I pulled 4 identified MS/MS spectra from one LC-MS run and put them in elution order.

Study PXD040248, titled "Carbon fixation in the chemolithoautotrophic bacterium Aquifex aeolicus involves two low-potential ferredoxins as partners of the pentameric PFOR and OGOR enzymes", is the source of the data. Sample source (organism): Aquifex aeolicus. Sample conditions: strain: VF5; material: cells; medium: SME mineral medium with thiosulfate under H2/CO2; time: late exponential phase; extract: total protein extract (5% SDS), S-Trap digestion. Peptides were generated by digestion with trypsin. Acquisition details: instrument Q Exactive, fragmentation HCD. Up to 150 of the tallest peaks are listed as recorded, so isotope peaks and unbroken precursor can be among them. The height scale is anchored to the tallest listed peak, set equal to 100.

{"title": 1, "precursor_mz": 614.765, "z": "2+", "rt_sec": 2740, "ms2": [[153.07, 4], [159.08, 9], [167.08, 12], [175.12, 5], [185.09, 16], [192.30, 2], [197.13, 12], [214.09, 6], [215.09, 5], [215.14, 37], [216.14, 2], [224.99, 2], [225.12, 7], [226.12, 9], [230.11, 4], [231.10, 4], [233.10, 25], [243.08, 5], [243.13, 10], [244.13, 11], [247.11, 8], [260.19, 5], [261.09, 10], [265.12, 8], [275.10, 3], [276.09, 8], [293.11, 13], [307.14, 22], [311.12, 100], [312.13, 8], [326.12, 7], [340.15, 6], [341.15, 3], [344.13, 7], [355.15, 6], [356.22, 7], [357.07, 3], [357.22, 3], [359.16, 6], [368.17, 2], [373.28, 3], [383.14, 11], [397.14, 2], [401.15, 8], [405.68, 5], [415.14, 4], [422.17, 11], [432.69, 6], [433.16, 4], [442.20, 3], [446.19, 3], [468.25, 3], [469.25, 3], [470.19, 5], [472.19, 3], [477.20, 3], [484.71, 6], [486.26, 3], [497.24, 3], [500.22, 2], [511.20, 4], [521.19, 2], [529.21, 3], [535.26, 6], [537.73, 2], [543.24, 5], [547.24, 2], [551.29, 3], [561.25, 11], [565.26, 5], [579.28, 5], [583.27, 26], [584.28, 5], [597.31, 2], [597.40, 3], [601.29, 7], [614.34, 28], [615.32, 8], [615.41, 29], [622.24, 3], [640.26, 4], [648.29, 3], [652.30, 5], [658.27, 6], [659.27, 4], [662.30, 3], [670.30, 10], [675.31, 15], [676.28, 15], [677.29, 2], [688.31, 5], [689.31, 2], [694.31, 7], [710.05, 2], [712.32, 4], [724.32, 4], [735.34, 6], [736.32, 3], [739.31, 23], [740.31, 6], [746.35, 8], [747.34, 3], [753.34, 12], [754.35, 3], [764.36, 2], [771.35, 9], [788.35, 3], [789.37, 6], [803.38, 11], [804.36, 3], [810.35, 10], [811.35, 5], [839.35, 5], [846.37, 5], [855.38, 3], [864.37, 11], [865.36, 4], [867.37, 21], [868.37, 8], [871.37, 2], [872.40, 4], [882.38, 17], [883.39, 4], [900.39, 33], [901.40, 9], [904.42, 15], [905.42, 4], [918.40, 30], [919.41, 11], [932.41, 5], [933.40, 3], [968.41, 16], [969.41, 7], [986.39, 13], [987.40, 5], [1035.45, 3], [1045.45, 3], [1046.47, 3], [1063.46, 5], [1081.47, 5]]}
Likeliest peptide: ELDKDSTEYE (99%)
Share of listed intensity explained: 33%
Residues whose order the peaks leave open: E1-L2
Annotated peaks: 215.14 [a2]; 216.14 [a2 isotope]; 225.12 [b2-H2O]; 243.13 [b2]; 293.11 [y2-H2O]; 311.12 [y2]; 312.13 [y2 isotope]; 340.15 [b3-H2O]; 359.16 [internal-DKD]; 433.16 [internal-DSTE]; 468.25 [b4-H2O]; 486.26 [b4]; 583.27 [b5-H2O]; 584.28 [b5-H2O isotope]; 601.29 [b5]; 670.30 [b6-H2O]; 688.31 [b6]; 689.31 [b6 isotope]; 771.35 [b7-H2O]; 789.37 [b7]; 871.37 [y7]; 900.39 [b8-H2O]; 901.40 [b8-H2O isotope]; 918.40 [b8]; 919.41 [b8 isotope]; 986.39 [y8]; 1063.46 [b9-H2O]; 1081.47 [b9]

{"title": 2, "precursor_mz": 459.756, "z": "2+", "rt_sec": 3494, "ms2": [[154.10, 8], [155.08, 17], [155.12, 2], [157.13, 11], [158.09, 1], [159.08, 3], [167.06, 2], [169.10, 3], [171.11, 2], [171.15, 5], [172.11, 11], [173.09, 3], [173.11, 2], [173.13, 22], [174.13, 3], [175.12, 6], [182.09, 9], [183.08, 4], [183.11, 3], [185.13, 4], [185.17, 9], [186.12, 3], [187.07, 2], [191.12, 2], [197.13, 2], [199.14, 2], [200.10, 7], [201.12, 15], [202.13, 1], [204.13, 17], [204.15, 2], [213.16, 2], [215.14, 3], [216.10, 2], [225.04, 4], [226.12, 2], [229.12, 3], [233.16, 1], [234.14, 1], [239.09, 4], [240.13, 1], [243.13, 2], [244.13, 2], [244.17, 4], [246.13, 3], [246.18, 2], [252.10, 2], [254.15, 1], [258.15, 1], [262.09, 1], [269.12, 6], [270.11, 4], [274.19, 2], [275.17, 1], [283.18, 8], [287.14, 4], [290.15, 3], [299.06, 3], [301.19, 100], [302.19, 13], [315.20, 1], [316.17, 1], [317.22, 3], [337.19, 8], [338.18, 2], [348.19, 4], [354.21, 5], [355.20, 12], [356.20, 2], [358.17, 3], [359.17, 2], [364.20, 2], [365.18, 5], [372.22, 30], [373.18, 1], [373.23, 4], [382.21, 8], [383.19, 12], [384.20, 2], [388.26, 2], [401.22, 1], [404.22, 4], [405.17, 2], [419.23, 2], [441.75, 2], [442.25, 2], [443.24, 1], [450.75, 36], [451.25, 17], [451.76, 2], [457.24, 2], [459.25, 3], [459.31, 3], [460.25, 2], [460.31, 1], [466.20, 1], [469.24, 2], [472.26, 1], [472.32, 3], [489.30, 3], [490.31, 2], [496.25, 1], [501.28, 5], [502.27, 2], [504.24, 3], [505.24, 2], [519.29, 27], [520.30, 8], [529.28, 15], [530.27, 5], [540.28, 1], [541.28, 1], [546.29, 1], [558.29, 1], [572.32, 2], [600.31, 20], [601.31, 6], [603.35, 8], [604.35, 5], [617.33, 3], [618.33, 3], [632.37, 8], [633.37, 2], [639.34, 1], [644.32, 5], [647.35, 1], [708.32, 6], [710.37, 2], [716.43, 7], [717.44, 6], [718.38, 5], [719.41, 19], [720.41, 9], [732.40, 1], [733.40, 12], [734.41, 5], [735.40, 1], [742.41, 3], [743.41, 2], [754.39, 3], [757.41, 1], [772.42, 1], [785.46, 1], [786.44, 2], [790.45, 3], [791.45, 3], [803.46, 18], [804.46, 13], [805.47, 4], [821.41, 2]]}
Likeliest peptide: QASLFAPGK (99%)
Share of listed intensity explained: 62%
Residues whose order the peaks leave open: G8-K9
Annotated peaks: 155.08 [internal-PG]; 159.08 [internal-AS]; 169.10 [internal-AP]; 172.11 [a2]; 173.13 [internal-SL-CO]; 174.13 [internal-SL-CO isotope]; 182.09 [b2-H2O]; 183.08 [b2-NH3]; 183.11 [internal-SL-H2O]; 186.12 [y2-H2O]; 200.10 [b2]; 201.12 [internal-SL]; 202.13 [internal-SL isotope]; 204.13 [y2]; 226.12 [internal-APG]; 269.12 [b3-H2O]; 270.11 [b3-NH3]; 283.18 [y3-H2O]; 287.14 [b3]; 301.19 [y3]; 302.19 [y3 isotope]; 316.17 [internal-FAP]; 348.19 [internal-SLF]; 354.21 [y4-H2O]; 355.20 [y4-NH3]; 356.20 [y4-NH3 isotope]; 372.22 [y4]; 373.18 [internal-FAPG]; 373.23 [y4 isotope]; 382.21 [b4-H2O]; 383.19 [b4-NH3]; 384.20 [b4-NH3 isotope]; 419.23 [internal-ASLF]; 450.75 [precursor-H2O++]; 451.25 [precursor-H2O++ isotope]; 451.76 [precursor-H2O++ 2nd isotope]; 519.29 [y5]; 520.30 [y5 isotope]; 529.28 [b5-H2O]; 600.31 [b6-H2O]; 601.31 [b6-H2O isotope]; 632.37 [y6]; 633.37 [y6 isotope]; 719.41 [y7]; 720.41 [y7 isotope]; 754.39 [b8-H2O]; 790.45 [y8]; 791.45 [y8 isotope]

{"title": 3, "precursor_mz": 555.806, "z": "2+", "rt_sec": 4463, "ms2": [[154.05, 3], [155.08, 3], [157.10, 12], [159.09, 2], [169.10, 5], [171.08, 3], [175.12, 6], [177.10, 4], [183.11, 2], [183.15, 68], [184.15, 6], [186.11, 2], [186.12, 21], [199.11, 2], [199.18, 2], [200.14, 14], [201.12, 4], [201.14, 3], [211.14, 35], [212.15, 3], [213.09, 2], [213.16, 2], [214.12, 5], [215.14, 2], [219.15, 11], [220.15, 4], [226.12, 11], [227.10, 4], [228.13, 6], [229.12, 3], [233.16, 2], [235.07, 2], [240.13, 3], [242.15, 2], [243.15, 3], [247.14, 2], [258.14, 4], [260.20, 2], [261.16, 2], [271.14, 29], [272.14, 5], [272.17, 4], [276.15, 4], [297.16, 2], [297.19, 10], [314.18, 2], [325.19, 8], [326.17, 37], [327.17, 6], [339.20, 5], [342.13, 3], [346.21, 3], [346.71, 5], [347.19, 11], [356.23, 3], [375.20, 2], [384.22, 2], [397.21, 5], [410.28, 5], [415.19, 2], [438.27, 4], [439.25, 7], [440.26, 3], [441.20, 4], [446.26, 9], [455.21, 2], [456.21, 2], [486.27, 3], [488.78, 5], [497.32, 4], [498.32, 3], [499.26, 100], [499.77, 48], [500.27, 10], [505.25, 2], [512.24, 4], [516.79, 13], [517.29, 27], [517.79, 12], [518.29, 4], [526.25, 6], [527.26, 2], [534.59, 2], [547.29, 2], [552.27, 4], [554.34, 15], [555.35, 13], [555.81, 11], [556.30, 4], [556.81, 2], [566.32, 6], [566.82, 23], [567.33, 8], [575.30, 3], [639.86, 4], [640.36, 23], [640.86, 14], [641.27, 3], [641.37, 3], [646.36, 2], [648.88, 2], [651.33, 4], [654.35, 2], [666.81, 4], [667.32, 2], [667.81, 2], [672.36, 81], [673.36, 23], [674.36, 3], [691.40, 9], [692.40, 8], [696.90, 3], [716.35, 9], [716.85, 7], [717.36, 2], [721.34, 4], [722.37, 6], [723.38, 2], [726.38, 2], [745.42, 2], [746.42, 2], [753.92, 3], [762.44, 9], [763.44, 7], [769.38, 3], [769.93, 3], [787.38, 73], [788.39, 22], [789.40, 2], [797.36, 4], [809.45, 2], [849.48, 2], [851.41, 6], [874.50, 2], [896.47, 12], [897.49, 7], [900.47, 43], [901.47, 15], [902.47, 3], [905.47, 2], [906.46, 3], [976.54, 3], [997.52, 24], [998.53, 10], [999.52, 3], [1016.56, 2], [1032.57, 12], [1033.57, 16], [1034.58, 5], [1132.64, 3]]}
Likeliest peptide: IPIDPEVAEK (99%)
Share of listed intensity explained: 54%
Residues whose order the peaks leave open: E9-K10
Annotated peaks: 183.15 [a2]; 184.15 [a2 isotope]; 199.11 [internal-PE-CO]; 201.12 [internal-ID-CO]; 211.14 [b2]; 212.15 [b2 isotope]; 213.09 [internal-DP]; 227.10 [internal-PE]; 229.12 [internal-ID]; 258.14 [y2-H2O]; 276.15 [y2]; 326.17 [internal-PID]; 327.17 [internal-PID isotope]; 342.13 [internal-DPE]; 347.19 [y3]; 397.21 [internal-PEVA]; 439.25 [b4]; 440.26 [b4 isotope]; 441.20 [internal-DPEV]; 446.26 [y4]; 455.21 [internal-IDPE]; 499.26 [y9++]; 499.77 [y9++ isotope]; 500.27 [y9++ 2nd isotope]; 526.25 [internal-PEVAE]; 547.29 [precursor-NH3++]; 552.27 [internal-PIDPE]; 555.81 [precursor++]; 575.30 [y5]; 651.33 [internal-PIDPEV]; 654.35 [y6-H2O]; 672.36 [y6]; 673.36 [y6 isotope]; 674.36 [y6 2nd isotope]; 787.38 [y7]; 788.39 [y7 isotope]; 789.40 [y7 2nd isotope]; 900.47 [y8]; 901.47 [y8 isotope]; 902.47 [y8 2nd isotope]; 997.52 [y9]; 998.53 [y9 isotope]; 999.52 [y9 2nd isotope]

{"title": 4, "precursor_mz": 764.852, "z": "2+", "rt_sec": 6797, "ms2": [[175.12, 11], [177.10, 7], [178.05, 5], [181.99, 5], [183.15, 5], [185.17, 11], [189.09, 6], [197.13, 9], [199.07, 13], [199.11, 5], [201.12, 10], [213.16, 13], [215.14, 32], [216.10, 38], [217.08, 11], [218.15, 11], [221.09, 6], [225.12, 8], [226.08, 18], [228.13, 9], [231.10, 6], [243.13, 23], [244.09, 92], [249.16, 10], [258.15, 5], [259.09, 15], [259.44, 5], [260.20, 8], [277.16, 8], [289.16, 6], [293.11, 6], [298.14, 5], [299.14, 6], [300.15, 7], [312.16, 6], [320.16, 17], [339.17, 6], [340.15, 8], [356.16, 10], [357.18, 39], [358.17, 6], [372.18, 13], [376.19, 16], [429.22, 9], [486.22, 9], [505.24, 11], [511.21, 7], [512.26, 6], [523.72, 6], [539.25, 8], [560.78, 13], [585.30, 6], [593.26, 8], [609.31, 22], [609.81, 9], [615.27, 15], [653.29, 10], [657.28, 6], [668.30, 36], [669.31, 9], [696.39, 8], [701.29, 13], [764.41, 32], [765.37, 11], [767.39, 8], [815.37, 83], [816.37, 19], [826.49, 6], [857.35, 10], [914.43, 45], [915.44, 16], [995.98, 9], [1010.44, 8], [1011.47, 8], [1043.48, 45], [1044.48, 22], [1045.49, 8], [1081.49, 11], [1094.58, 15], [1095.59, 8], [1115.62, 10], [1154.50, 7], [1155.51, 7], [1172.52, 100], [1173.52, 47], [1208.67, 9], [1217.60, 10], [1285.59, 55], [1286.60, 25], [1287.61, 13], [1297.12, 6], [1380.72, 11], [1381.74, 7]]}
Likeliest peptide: NEIEEVFYENSR (99%)
Share of listed intensity explained: 63%
Residues whose order the peaks leave open: N1-E2, N10-S11
Annotated peaks: 175.12 [y1]; 215.14 [internal-EI-CO]; 216.10 [a2]; 225.12 [internal-EI-H2O]; 226.08 [b2-H2O]; 231.10 [internal-EE-CO]; 243.13 [internal-EI]; 244.09 [b2]; 259.09 [internal-EE]; 293.11 [internal-YE]; 339.17 [b3-H2O]; 340.15 [b3-NH3]; 357.18 [b3]; 372.18 [internal-EIE]; 376.19 [y3]; 486.22 [b4]; 505.24 [y4]; 539.25 [internal-EVFY]; 615.27 [b5]; 668.30 [y5]; 669.31 [y5 isotope]; 815.37 [y6]; 816.37 [y6 isotope]; 914.43 [y7]; 915.44 [y7 isotope]; 1043.48 [y8]; 1044.48 [y8 isotope]; 1045.49 [y8 2nd isotope]; 1154.50 [y9-H2O]; 1155.51 [y9-NH3]; 1172.52 [y9]; 1173.52 [y9 isotope]; 1285.59 [y10]; 1286.60 [y10 isotope]; 1287.61 [y10 2nd isotope]